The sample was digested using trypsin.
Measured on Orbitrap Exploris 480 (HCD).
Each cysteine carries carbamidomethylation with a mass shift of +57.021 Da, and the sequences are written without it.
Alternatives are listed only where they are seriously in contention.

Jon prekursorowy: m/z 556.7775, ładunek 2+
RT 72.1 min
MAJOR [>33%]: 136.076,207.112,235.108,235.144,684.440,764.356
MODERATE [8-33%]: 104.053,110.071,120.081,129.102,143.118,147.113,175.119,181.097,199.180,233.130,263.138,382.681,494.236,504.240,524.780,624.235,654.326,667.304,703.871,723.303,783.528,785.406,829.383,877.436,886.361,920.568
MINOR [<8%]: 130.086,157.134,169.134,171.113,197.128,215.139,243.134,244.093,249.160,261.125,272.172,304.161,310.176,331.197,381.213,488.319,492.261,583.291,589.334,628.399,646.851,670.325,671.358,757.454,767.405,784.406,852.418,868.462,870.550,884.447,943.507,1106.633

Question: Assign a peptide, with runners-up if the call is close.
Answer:
* M(+15.99)PTLAAMAYK: high

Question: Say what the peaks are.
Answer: 104.053 immonium M; 129.102 y_1-H2O; 130.086 y_1-NH3; 136.076 immonium Y; 147.113 y_1; 181.097 b_2-CH4SO; 310.176 y_2; 381.213 y_3; 524.780 p-CH4SO^2; 583.291 y_5; 654.326 y_6; 767.405 y_7; 868.462 y_8
Probable co-eluting peptide: SFIPYAEER (2+, m/z 556.27): 175.119 y_1; 235.108 b_2; 304.161 y_2; 504.240 y_4; 667.304 y_5; 764.356 y_6; 877.436 y_7